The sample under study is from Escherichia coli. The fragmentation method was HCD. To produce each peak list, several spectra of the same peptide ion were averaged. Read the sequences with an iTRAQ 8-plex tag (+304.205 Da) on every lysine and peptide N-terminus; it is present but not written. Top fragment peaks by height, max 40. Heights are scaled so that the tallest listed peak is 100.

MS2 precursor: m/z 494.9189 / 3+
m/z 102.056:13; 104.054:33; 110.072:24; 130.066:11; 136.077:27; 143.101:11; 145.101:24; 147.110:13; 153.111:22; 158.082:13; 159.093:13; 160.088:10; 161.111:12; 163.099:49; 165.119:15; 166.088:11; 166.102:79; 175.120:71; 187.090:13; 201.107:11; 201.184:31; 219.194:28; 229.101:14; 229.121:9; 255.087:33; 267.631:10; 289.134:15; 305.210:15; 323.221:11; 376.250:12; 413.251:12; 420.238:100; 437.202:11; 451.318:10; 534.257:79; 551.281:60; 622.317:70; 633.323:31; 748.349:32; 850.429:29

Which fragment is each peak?
ion	m/z
b1	420.238
y4	534.257
y1	175.120
b3	622.317
b2	551.281
immonium M	104.054
y6	748.349
y5	633.323
b5	850.429
whole tag	305.210
y2-NH3	289.134
int. PM	229.101
int. PM-CO	201.107
y3	437.202
y4++	267.631
int. LD	229.121

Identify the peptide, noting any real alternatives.
DMALDVPMMR
Certainty: 99%
Alternatives: none found

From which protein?
ATP-dependent DNA helicase RecG (recG, P24230), residues 283 to 292.

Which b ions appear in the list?
b1, b2, b3 and b5.